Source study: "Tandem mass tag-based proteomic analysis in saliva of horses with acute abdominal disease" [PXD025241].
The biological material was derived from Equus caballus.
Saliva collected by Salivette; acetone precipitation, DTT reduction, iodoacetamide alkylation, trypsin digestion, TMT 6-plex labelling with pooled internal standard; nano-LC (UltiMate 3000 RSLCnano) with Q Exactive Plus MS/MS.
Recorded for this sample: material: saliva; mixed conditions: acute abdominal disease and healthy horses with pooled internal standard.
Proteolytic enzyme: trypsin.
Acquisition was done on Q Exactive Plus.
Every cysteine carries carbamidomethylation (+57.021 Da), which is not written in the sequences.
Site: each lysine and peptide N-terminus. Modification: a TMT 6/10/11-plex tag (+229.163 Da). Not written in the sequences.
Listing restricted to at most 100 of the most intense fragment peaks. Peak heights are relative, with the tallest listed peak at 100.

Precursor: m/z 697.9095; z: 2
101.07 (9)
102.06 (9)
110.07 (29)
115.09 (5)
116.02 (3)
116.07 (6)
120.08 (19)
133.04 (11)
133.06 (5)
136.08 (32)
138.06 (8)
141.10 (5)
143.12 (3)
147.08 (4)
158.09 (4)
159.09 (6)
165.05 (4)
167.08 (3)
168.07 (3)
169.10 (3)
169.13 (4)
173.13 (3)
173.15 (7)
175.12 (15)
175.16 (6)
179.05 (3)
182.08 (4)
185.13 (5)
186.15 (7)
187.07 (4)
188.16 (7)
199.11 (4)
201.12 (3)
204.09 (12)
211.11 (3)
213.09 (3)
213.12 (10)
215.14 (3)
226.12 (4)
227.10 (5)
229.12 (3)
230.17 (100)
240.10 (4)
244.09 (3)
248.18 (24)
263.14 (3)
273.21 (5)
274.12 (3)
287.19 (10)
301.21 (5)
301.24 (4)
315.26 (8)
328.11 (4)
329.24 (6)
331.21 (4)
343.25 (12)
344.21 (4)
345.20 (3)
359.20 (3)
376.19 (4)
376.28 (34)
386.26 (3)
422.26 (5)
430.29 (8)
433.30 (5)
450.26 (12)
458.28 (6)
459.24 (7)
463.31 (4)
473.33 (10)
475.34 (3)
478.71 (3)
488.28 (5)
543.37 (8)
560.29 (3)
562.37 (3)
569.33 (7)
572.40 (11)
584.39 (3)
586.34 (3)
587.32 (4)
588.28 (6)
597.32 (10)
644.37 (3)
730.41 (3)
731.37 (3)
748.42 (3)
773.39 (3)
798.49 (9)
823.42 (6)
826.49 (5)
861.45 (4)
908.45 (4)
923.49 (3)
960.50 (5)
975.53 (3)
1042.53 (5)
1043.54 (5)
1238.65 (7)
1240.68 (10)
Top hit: GYFPEPVK
Estimated confidence: high, 98%
Mods: only the fixed ones
Elemental formula: C62[13C]8H105N11[15N]2O16
Calculated monoisotopic mass: 1393.8011 Da
Precursor error: +2.4 ppm
Share of listed intensity explained: 36%
Termini: one end was not made by the enzyme
Fragment assignments:
mz,ion
230.17,intact tag
376.28,y1
136.08,imm(Y)
120.08,imm(F)
450.26,b2
572.40,y3
597.32,b3
287.19,b1
798.49,y5
102.06,imm(E)
569.33,a3
823.42,b5
422.26,a2
475.34,y2